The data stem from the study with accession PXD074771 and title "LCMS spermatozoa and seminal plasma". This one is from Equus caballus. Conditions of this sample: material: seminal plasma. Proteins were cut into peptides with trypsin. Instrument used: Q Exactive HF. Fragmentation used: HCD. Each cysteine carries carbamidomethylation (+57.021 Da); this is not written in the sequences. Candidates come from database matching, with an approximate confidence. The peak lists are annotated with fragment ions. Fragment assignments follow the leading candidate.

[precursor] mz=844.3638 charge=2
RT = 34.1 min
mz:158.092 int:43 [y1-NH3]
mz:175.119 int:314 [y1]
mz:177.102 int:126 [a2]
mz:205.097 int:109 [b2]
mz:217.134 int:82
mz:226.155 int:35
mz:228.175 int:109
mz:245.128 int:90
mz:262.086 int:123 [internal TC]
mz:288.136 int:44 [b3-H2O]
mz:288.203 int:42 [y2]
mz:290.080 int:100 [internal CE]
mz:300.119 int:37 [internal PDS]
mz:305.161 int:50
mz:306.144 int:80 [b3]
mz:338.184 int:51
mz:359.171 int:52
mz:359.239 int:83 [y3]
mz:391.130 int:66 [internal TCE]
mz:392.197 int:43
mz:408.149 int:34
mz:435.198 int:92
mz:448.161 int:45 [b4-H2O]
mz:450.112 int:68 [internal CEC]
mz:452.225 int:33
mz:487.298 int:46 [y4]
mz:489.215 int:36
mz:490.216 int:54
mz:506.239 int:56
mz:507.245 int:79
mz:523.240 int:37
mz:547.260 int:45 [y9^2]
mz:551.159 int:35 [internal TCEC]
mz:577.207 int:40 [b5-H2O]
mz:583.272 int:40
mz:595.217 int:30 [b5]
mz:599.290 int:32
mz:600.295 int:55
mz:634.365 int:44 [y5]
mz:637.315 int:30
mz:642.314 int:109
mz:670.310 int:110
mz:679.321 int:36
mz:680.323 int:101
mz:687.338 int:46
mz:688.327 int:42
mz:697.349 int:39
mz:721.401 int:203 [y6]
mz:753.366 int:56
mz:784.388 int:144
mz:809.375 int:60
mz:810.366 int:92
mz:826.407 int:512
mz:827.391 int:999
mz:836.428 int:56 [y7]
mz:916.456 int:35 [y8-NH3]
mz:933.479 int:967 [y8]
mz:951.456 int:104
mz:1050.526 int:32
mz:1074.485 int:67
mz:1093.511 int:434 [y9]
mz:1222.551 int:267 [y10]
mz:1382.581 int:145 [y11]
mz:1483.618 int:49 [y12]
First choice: GFTCECPDSFQALR, secure, 99%
Theoretical neutral mass: 1686.7130 Da
Explained intensity: 50%
Bonds covered: 12 of 13
Source protein: Low-density lipoprotein receptor-related protein 2 (LRP2, F6ZGI6)
Location: 3494-3507